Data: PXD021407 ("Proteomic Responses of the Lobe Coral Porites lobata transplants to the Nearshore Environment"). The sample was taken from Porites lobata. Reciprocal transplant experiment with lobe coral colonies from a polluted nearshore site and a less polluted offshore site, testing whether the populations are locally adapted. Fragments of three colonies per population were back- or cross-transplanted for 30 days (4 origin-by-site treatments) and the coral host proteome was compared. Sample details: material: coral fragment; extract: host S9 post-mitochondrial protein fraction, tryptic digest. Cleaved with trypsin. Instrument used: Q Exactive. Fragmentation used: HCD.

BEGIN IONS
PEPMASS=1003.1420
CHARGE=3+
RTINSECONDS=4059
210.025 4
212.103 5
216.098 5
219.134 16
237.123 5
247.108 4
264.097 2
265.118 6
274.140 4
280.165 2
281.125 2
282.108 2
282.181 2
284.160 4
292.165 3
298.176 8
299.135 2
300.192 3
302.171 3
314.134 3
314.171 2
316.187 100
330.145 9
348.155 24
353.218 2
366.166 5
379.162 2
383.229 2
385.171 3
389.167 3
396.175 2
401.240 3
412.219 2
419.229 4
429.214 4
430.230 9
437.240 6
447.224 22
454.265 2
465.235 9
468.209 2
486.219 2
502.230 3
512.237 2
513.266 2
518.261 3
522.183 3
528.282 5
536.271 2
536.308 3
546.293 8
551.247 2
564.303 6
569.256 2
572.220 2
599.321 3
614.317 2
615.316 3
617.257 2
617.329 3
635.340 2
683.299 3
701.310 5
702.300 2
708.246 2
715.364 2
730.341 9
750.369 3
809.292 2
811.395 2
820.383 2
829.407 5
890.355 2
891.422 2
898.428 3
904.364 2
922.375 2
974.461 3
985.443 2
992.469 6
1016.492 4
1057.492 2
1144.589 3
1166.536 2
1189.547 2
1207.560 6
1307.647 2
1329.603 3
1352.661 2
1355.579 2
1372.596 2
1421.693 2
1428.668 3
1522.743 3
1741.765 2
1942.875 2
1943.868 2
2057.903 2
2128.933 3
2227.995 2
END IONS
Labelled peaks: 219.134 [y2 +SL], 316.187 [y3 +P], 430.230 [y4 +N], 1016.492 [y10], 1144.589 [y11 +K], 1307.647 [y12 +Y], 1522.743 [y14 +SQ], 1057.492 [y19++], 265.118 [b2 +YT], 366.166 [b3 +T], 465.235 [b4 +V], 564.303 [b5 +V], 635.340 [b6 +A], 750.369 [b7 +D], 1372.596 [b13], 298.176 [y3-H2O], 412.219 [y4-H2O], 513.266 [y5-H2O], 614.317 [y6-H2O], 247.108 [b2-H2O], 348.155 [b3-H2O], 447.224 [b4-H2O], 546.293 [b5-H2O], 617.329 [b6-H2O], 237.123 [a2], 437.240 [a4], 536.308 [a5], 212.103 [NP internal], 216.098 [SQ internal], 274.140 [ATT internal], 281.125 [NPS-H2O internal], 282.181 [TVV-H2O internal], 284.160 [TTV-H2O internal], 292.165 [YK internal], 299.135 [NPS internal], 300.192 [TVV internal], 302.171 [TTV internal], 314.134 [PTD internal], 379.162 [SQY internal], 385.171 [PTDA internal], 389.167 [TDAT internal], 401.240 [TTVV internal], 486.219 [PTDAT internal]
Top candidate: YTTVVADSGDFDTISQYKPTDATTNPSL
Estimated probability: 99%
Mods: none; Formula: C131H199N31O50; Error: +2.0 ppm; Share of listed intensity explained: 66%; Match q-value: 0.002; From protein: Transaldolase (PLOB_00024972, A0ABN8MVQ3); Protein's organism: Porites lobata; Order not fixed by the main ion series: Y1-T2, S8-G9, D10-T13, S15-Q16, P19-T24, S27-L28